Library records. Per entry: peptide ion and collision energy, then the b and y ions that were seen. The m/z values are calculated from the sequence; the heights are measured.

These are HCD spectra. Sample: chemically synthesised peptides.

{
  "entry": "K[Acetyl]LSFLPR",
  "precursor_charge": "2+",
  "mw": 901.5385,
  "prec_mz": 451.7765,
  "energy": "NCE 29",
  "peaks": [[175.119,200,"y(1)"],[272.172,1000,"y(2)"],[284.197,1200,"b(2)"],[371.229,500,"b(3)"],[385.256,500,"y(3)"],[532.324,1000,"y(4)"],[619.356,9999,"y(5)"],[732.440,2099,"y(6)"]]
}

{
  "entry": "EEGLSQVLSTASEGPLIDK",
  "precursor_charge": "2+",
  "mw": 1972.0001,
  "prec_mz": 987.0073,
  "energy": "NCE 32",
  "peaks": [[147.113,1100,"y(1)"],[259.092,1300,"b(2)"],[262.140,3401,"y(2)"],[316.114,4499,"b(3)"],[375.224,1999,"y(3)"],[429.198,1200,"b(4)"],[488.308,200,"y(4)"],[516.230,600,"b(5)"],[585.361,4099,"y(5)"],[642.382,8500,"y(6)"],[644.289,1200,"b(6)"],[743.357,2500,"b(7)"],[771.425,2300,"y(7)"],[856.441,1600,"b(8)"],[858.457,4699,"y(8)"],[929.494,3401,"y(9)"],[943.473,300,"b(9)"],[1030.542,3701,"y(10)"],[1117.573,9701,"y(11)"],[1230.658,9999,"y(12)"],[1329.726,3798,"y(13)"],[1388.654,100,"b(14)"],[1457.785,1100,"y(14)"],[1544.817,2300,"y(15)"],[1714.922,100,"y(17)"]]
}

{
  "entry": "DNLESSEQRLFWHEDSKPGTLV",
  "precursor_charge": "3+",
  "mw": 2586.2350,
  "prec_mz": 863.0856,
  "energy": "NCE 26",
  "peaks": [[230.077,9999,"b(2)"],[343.161,3999,"b(3)"],[472.204,1000,"b(4)"],[486.292,3999,"y(5)"],[541.777,3999,"y(10)++"],[634.817,1999,"y(11)++"],[701.419,1999,"y(7)"],[816.446,1999,"y(8)"],[821.884,1999,"b(13)++"],[886.405,1999,"b(14)++"],[906.973,1000,"y(15)++"],[943.919,1000,"b(15)++"],[945.489,3000,"y(9)"],[1015.010,1999,"y(17)++"],[1051.482,1999,"b(17)++"],[1058.526,6000,"y(18)++"],[1082.548,1000,"y(10)"],[1123.048,3999,"y(19)++"],[1179.590,1000,"y(20)++"]]
}

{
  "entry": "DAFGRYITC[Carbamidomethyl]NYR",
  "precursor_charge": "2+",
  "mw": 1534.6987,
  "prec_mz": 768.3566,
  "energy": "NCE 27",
  "peaks": [[175.119,800,"y(1)"],[187.071,100,"b(2)"],[334.140,100,"b(3)"],[338.182,200,"y(2)"],[452.225,100,"y(3)"],[547.262,400,"b(5)"],[612.256,100,"y(4)"],[675.325,100,"y(10)++"],[710.326,100,"b(6)"],[710.843,9999,"y(11)++"],[713.304,800,"y(5)"],[823.410,400,"b(7)"],[826.388,400,"y(6)"],[924.457,300,"b(8)"],[989.451,700,"y(7)"],[1084.488,200,"b(9)"],[1198.531,300,"b(10)"],[1361.594,300,"b(11)"]]
}

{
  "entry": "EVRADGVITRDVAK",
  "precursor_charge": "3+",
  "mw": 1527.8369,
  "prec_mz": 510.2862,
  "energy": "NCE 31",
  "peaks": [[147.113,3501,"y(1)"],[218.150,1000,"y(2)"],[317.218,1500,"y(3)"],[401.743,1000,"y(7)++"],[479.788,1500,"y(9)++"],[571.283,1500,"b(5)"],[606.820,7499,"b(11)++"],[628.305,1500,"b(6)"],[656.354,3501,"b(12)++"],[689.394,1500,"y(6)"],[691.873,9999,"b(13)++"],[727.373,1999,"b(7)"],[802.478,1000,"y(7)"]]
}

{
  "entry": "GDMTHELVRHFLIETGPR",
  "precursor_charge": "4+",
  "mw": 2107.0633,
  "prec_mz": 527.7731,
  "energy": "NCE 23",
  "peaks": [[165.100,100,"y(3)++"],[173.056,500,"b(2)"],[175.119,200,"y(1)"],[215.624,500,"y(4)++"],[272.172,700,"y(2)"],[280.145,500,"y(5)++"],[329.193,2300,"y(3)"],[336.687,1600,"y(6)++"],[430.241,6098,"y(4)"],[441.880,900,"b(11)+++"],[466.764,100,"y(8)++"],[479.575,3601,"b(12)+++"],[517.270,1700,"b(13)+++"],[559.283,8100,"y(5)"],[560.284,6699,"b(14)+++"],[568.650,800,"y(14)+++"],[588.783,1700,"b(10)++"],[593.966,600,"b(15)+++"],[602.332,1700,"y(15)+++"],[646.012,2700,"y(16)+++"],[662.317,5497,"b(11)++"],[672.367,3501,"y(6)"],[684.355,300,"y(17)+++"],[718.859,9999,"b(12)++"],[775.401,2400,"b(13)++"],[785.452,100,"y(7)"],[839.922,800,"b(14)++"]]
}